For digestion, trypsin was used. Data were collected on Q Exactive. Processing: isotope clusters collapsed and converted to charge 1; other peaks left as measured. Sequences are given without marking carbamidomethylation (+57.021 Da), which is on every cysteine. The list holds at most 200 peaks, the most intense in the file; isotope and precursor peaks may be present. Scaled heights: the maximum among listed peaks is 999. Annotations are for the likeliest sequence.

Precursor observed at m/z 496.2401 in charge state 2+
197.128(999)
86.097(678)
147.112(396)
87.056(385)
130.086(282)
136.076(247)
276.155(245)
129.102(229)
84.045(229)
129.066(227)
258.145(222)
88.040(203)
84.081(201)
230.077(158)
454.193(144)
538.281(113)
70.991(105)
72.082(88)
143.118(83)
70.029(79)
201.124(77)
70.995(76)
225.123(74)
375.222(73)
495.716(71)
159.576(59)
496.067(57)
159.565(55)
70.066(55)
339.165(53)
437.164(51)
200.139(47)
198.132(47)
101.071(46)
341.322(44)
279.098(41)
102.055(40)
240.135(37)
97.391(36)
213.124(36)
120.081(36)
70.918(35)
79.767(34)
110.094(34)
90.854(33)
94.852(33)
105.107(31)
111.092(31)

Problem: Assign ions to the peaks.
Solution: y1 +K 147.112, y2 +E 276.155, y3 +V 375.222, y4 +Y 538.281, b2 +[Gln->pyro-Glu]-QI 225.123, b3 +N 339.165, b4 +D 454.193, y1-H2O 129.102, y1-NH3 130.086, y2-H2O 258.145, b4-NH3 437.164, a1 84.045, a2 197.128, internal-ND 230.077, internal-DY 279.098, imm(V) 72.082, imm(K-NH3) 84.081, imm(L/I) 86.097, imm(N) 87.056, imm(D) 88.040, imm(Q) 101.071, imm(E) 102.055, imm(Y) 136.076, a2+i 198.132

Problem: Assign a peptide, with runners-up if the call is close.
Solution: [Gln->pyro-Glu]-QINDYVEK (99%)

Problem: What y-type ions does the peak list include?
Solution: y1, y2, y3 and y4.

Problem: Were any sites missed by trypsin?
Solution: None present.